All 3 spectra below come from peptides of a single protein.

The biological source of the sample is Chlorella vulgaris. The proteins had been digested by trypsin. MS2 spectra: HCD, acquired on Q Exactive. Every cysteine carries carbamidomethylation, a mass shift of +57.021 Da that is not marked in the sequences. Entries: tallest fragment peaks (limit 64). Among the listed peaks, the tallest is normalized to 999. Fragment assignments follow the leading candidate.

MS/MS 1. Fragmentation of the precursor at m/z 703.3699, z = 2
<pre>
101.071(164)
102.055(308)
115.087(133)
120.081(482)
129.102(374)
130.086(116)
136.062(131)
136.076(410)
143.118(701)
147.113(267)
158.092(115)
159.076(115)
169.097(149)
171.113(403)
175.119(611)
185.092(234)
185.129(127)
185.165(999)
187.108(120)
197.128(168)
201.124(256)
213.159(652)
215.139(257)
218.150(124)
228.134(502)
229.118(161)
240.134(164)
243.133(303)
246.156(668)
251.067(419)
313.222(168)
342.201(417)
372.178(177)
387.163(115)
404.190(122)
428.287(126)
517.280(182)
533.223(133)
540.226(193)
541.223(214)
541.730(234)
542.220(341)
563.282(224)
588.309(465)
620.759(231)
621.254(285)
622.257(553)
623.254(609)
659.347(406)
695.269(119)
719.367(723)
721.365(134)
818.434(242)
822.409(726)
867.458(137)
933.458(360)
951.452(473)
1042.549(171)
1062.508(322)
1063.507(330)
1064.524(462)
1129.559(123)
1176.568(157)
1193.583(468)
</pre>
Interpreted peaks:
| m/z | ion |
|---|---|
| 185.165 | a2 |
| 822.409 | y7 |
| 213.159 | b2 |
| 175.119 | y1 |
| 951.452 | y8 |
| 1193.583 | y10 |
| 588.309 | y5 |
| 1064.524 | y9 |
| 342.201 | b3 |
| 136.076 | imm. Y |
| 659.347 | y6 |
| 102.055 | imm. E |
| 818.434 | b7 |
| 517.280 | y4 |
| 372.178 | int. ELE |
| 1176.568 | y10-NH3 |
| 404.190 | y3 |
| 158.092 | y1-NH3 |
| 387.163 | y3-NH3 |
Candidate peptides:
  LVELEYAAINDR (confidence 0.99)
Probably co-isolated: GLGLEDVGVTTDAR (2+), giving b2 171.113, b3 228.134, y2 246.156, y5 563.282, y7 719.367, y9 933.458, y10 1062.508

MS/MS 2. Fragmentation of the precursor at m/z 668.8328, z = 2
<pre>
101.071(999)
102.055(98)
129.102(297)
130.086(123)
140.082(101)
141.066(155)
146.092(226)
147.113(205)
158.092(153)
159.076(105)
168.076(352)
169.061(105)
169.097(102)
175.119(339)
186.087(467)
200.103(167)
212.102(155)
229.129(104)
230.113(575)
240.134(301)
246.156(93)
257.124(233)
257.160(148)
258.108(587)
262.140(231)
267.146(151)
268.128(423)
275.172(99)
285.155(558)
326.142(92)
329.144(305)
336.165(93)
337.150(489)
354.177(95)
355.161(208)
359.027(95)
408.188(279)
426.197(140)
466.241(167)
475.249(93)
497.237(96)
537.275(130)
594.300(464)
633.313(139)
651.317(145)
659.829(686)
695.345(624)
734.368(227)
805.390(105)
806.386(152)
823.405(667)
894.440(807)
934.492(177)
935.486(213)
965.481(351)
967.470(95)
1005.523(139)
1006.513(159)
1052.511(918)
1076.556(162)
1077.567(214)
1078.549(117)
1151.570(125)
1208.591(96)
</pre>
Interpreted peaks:
| m/z | ion |
|---|---|
| 101.071 | a1 |
| 1052.511 | y11 |
| 894.440 | y9 |
| 659.829 | precursor-H2O²⁺ |
| 823.405 | y8 |
| 695.345 | y7 |
| 230.113 | int. QT |
| 285.155 | b3 |
| 186.087 | b2 |
| 594.300 | y6 |
| 268.128 | b3-NH3 |
| 168.076 | b2-H2O |
| 965.481 | y10 |
| 175.119 | y1 |
| 355.161 | b4-NH3 |
| 466.241 | y4 |
| 200.103 | int. AQ |
| 212.102 | int. QT-H2O |
| 141.066 | int. SA-H2O |
| 158.092 | a2 |
| 806.386 | y8-NH3 |
| 267.146 | b3-H2O |
| 257.160 | a3 |
| 426.197 | b5-NH3 |
| 537.275 | y5 |
| 1151.570 | y12 |
| 169.061 | b2-NH3 |
| 159.076 | int. SA |
| 805.390 | y8-H2O |
| 229.129 | y2-NH3 |
| 1208.591 | y13 |
| 497.237 | b6-NH3 |
| 354.177 | b4-H2O |
| 246.156 | y2 |
Candidate peptides:
  QGVSAAQTGAGYAR (confidence 0.99)

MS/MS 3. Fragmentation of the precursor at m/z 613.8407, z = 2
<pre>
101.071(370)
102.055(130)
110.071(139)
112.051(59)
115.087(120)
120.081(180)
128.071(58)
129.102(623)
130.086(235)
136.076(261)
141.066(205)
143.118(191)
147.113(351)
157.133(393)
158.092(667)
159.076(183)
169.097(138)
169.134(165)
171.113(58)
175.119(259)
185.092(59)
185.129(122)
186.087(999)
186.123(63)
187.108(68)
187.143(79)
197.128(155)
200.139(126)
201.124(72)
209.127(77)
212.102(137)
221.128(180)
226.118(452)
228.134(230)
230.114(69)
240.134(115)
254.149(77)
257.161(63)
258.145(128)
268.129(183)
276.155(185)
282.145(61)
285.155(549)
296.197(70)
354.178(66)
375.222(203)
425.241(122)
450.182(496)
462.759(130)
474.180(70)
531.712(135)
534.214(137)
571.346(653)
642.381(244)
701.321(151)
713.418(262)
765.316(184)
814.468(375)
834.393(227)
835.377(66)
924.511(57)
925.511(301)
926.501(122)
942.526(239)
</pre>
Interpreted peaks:
| m/z | ion |
|---|---|
| 186.087 | b2 |
| 158.092 | a2 |
| 571.346 | y5 |
| 129.102 | y1-H2O |
| 285.155 | b3 |
| 814.468 | y8 |
| 101.071 | imm. Q |
| 147.113 | y1 |
| 713.418 | y7 |
| 642.381 | y6 |
| 942.526 | y9 |
| 130.086 | y1-NH3 |
| 228.134 | int. VQ |
| 375.222 | y3 |
| 143.118 | int. AV-CO |
| 276.155 | y2 |
| 268.129 | b3-NH3 |
| 169.134 | int. PV-CO |
| 197.128 | int. PV |
| 169.097 | int. AP |
| 212.102 | int. QT-H2O |
| 102.055 | imm. E |
| 462.759 | y9-H2O²⁺ |
| 258.145 | y2-H2O |
| 200.139 | int. VQ-CO |
| 425.241 | int. PVVE |
| 240.134 | int. AAP |
| 296.197 | int. PVV |
| 230.114 | int. QT |
| 257.161 | a3 |
| 171.113 | int. AV |
| 924.511 | y9-H2O |
Candidate peptides:
  NAVQTAAPVVEK (confidence 0.99)

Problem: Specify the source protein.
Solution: Rhodanese domain-containing protein (D9Q98_006445, A0A9D4TKB0).

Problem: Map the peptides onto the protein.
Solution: QGVSAAQTGAGYAR (89-102), NAVQTAAPVVEK (114-125), LVELEYAAINDR (267-278).

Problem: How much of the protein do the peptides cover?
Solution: 38 of 411 residues covered (9%).